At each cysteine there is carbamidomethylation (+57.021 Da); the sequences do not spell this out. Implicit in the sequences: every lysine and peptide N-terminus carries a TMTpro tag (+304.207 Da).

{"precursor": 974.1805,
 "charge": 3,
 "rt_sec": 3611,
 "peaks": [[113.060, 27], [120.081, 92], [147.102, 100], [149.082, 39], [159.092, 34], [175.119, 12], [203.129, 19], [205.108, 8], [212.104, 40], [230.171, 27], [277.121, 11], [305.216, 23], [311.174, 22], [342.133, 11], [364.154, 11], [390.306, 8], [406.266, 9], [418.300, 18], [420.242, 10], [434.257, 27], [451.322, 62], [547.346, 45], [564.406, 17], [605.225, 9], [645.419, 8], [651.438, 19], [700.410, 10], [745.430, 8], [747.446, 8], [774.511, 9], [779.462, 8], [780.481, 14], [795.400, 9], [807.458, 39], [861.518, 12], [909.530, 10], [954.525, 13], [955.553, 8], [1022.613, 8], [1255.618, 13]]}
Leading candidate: ELPYFEGDFWPNVLEESIK [0.99]
Modifications: only the fixed ones; Mass error: +0.2 ppm; Intensity explained: 58%; Bond coverage: 11 of 18; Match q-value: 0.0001
Annotated peaks:
- 451.32: y1+ +K
- 564.41: y2+ +I
- 651.44: y3+ +S
- 780.48: y4+ +E
- 909.53: y5+ +E
- 1022.61: y6+ +L
- 434.26: b1+ +E
- 547.35: b2+ +L
- 807.46: b4+ +PY
- 954.53: b5+ +F
- 1255.62: b8+ +EGD
- 406.27: a1+
- 779.46: a4+
- 212.10: internal PN
- 277.12: internal FE
- 311.17: internal PNV
- 120.08: imm(F)
- 159.09: imm(W)
- 305.22: cleaved tag

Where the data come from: Sampled organism(s): Mus musculus. The sample: material: medial prefrontal cortex. The digestion used trypsin. The peptides were measured on Orbitrap Fusion Lumos.